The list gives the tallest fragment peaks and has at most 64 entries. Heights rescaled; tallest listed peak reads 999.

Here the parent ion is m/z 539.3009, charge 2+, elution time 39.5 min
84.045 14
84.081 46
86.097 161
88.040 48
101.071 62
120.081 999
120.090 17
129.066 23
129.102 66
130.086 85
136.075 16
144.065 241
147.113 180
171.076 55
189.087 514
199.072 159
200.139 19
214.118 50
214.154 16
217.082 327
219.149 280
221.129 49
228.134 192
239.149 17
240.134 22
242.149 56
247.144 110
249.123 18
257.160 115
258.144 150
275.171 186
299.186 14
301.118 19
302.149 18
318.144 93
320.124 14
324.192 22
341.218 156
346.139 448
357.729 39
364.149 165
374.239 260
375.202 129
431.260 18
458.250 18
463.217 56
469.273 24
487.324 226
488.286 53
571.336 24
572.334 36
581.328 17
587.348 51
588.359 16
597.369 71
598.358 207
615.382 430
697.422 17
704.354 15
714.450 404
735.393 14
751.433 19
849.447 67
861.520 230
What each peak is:
84.045	Imm-Q-NH3
84.081	Imm-K-NH3
86.097	Imm-L/I
88.040	a1+
101.071	Imm-Q
120.081	Imm-F
129.102	y1-H2O+
130.086	y1-NH3+
147.113	y1+
189.087	a2+
199.072	b2-H2O+
200.139	internal VQ-CO
214.154	internal QI-CO
217.082	b2+
219.149	internal FV-CO
221.129	internal TF-CO
228.134	internal VQ
242.149	internal QI
247.144	internal FV
249.123	internal TF
257.160	y2-H2O+
258.144	y2-NH3+
275.171	y2+
341.218	internal VQI
346.139	b3-H2O+
357.729	y6++
364.149	b3+
374.239	y3+
375.202	internal FVQ
431.260	y7++
463.217	b4+
469.273	internal QIVQ
487.324	y4+
488.286	internal FVQI
598.358	y5-NH3+
615.382	y5+
697.422	y6-NH3+
704.354	b6+
714.450	y6+
861.520	y7+
Peptide: DTFVQIVQK
Reliability: confident, 99%
Lower-ranked matches: -
Modifications: none
Mass error: +0.6 ppm
Intensity explained: 88%
Bond coverage: 7 of 8
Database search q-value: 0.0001
Organism: Psylliodes chrysocephalus
Precursor neutral mass: 1076.587 Da

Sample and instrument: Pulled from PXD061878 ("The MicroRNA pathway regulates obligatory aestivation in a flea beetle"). Sample: Psylliodes chrysocephalus. The sample: material: whole body, adult females (pool of 4). Proteins were cut into peptides with trypsin. Instrument: Q Exactive (fragmentation by HCD).